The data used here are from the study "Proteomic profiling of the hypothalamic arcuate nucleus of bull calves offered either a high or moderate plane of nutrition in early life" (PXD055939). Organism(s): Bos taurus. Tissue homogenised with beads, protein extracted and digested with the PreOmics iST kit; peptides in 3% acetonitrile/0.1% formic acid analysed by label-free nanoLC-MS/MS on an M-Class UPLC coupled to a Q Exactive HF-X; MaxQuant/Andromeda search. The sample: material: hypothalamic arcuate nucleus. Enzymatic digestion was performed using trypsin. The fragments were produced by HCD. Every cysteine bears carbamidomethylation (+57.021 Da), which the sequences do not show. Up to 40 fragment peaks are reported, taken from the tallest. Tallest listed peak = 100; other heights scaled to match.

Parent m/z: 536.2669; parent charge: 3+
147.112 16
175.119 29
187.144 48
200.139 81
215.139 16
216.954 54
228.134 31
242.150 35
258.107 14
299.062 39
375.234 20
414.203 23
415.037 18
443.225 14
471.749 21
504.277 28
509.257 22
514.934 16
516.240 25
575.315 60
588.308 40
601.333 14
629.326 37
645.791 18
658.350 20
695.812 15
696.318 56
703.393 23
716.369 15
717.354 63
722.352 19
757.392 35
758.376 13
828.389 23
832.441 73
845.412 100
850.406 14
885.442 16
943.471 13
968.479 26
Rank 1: ERETLQQM(ox)AEVTR
Confidence: almost certain, 99%
PTMs: oxidation on M8 | Chemical formula: C64H111N21O25S | Monoisotopic mass: 1605.7781 Da | Mass error: +0.5 ppm | Matched intensity: 30% | Backbone bonds with an ion: 8 of 12 | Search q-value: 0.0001 | Residues whose order the peaks leave open: E1-T4, V11-T12
Labelled peaks: 175.12 y1; 375.23 y3; 504.28 y4; 575.32 y5; 722.35 y6; 850.41 y7; 516.24 b4; 629.33 b5; 757.39 b6; 885.44 b7; 443.23 b7^2+; 658.35 y6-CH4SO; 968.48 b8-CH4SO; 601.33 a5; 514.93 precursor-CH4SO^3+